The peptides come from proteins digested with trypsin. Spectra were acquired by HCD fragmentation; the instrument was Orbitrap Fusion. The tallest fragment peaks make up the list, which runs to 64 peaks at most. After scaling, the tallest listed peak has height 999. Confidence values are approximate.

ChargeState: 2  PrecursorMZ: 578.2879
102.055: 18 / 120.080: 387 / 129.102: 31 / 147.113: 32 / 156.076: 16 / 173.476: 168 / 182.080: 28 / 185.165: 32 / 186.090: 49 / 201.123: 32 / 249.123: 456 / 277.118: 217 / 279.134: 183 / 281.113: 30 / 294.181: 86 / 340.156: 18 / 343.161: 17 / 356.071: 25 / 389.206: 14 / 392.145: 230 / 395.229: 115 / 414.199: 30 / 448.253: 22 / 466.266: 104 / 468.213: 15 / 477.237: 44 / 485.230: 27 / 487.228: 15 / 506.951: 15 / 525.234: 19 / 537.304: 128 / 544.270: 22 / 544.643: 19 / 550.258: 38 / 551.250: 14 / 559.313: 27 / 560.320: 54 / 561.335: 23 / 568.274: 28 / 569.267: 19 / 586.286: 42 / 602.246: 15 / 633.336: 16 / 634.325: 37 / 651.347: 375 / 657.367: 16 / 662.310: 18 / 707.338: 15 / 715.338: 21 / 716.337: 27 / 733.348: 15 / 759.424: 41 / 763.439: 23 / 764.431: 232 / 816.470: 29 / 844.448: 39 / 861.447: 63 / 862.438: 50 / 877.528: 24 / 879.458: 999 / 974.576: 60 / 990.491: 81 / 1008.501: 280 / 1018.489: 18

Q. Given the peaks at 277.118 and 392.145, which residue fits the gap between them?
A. Between the peaks lies a gap of 115.027, matching aspartate (D), for which the residue mass is 115.027.

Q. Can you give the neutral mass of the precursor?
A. The expression (m/z − 1.00728) × 2 evaluates to 1154.561 Da.

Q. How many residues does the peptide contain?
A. The peptide has 10 residues.

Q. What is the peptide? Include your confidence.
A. FEDINAATFK
Assignment confidence: high, 99%
Other contenders: -

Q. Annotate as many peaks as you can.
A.
| m/z | ion |
|---|---|
| 102.055 | E immonium |
| 120.080 | F immonium |
| 129.102 | y1-H2O |
| 147.113 | y1 |
| 249.123 | a2 |
| 277.118 | b2 |
| 294.181 | y2 |
| 343.161 | internal DIN |
| 392.145 | b3 |
| 395.229 | y3 |
| 414.199 | internal DINA |
| 448.253 | y4-H2O |
| 466.266 | y4 |
| 537.304 | y5 |
| 602.246 | b5-NH3 |
| 633.336 | y6-H2O |
| 634.325 | y6-NH3 |
| 651.347 | y6 |
| 764.431 | y7 |
| 861.447 | y8-H2O |
| 862.438 | y8-NH3 |
| 879.458 | y8 |
| 990.491 | y9-H2O |
| 1008.501 | y9 |

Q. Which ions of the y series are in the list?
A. y1, y2, y3, y4, y5, y6, y7, y8 and y9.

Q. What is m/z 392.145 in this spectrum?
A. The ion at m/z 392.145 is b3, corresponding to the first 3 residues (FED), charge 1+.

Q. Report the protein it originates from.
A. non-chaperonin molecular chaperone ATPase (SJAG_01874, B6JZ50), residues 304 to 313; number of other genes with the same peptide: 1.

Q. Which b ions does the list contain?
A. b2 and b3.